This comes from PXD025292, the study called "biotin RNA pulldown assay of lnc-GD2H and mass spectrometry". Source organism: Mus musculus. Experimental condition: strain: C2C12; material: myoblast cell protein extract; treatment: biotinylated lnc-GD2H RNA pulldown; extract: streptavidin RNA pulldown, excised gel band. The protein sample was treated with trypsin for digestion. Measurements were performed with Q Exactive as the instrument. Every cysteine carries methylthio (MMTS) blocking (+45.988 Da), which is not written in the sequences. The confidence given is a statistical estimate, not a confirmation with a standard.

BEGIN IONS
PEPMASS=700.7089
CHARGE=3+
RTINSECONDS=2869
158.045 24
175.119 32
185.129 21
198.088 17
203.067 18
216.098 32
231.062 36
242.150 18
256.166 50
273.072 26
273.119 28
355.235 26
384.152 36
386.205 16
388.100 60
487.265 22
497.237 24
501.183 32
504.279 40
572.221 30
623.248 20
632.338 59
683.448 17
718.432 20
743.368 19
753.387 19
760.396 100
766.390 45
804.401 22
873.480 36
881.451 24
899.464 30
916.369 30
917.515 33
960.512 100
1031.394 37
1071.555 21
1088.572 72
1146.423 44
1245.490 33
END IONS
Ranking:
  EGSQLKQQIQSIQQSIER (99%)
Modifications: none; Elemental formula: C87H150N28O32; Cleavages seen: 9 of 17; Protein: NHP2-like protein 1 (Snu13, Q9D0T1); Location: 108-125; Taxon: Mus musculus; Precursor neutral mass: 2099.105 Da
Fragment annotation:
175.12 → y1 +R
504.28 → y4 +SIE
632.34 → y5 +Q
760.40 → y6 +Q
873.48 → y7 +I
960.51 → y8 +S
1088.57 → y9 +Q
386.21 → b7^2
899.46 → b8 +Q
743.37 → y6-NH3
1071.56 → y9-NH3
384.15 → b4-H2O
497.24 → b5-H2O
753.39 → b7-H2O
881.45 → b8-H2O
198.09 → internal-SQ-H2O
216.10 → internal-SQ
242.15 → internal-QL
273.12 → internal-GSQ